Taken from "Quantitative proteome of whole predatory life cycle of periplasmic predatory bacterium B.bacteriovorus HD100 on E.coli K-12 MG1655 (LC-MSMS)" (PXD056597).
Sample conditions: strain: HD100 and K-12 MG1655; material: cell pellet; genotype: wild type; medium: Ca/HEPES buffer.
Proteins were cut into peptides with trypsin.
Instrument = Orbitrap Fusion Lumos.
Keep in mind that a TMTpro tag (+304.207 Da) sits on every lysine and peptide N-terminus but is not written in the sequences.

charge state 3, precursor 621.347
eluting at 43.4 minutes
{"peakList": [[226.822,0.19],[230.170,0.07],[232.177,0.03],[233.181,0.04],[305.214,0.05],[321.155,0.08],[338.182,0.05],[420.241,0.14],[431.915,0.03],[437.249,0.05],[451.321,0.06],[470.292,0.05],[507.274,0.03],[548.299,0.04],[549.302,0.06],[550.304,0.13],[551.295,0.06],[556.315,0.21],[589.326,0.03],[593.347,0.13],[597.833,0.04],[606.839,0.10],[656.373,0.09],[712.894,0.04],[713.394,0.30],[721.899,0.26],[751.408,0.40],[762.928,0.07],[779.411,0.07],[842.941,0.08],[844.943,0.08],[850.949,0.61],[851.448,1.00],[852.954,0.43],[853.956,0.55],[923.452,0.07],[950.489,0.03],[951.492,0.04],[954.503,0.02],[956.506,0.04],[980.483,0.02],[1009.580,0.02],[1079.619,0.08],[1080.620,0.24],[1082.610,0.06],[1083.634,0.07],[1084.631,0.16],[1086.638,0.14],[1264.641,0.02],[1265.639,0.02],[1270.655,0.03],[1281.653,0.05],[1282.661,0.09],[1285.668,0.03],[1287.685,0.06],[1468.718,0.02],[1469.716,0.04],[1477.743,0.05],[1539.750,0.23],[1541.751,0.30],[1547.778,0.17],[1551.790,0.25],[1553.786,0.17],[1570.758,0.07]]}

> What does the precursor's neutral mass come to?
The value is 1861.019 Da, the product of (m/z − 1.00728) and 3.

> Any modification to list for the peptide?
No, there is none to report.

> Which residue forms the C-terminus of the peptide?
Arginine, written R.

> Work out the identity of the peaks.
338.182 -> y2 +YR; 437.249 -> y3 +V; 551.295 -> y4 +N; 751.408 -> y6 +TV; 923.452 -> y8 +GD; 721.899 -> y10++ +SK; 420.241 -> b1 +D; 507.274 -> b2 +S; 470.292 -> b3++ +K; 556.315 -> b5++ +GD; 606.839 -> b6++ +T; 656.373 -> b7++ +V; 713.394 -> b8++ +N; 762.928 -> b9++ +V; 321.155 -> y2-NH3; 712.894 -> y10-H2O++; 597.833 -> b6-H2O++; 305.214 -> cleaved tag

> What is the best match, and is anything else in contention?
1. DSKGDTVNVYR	99%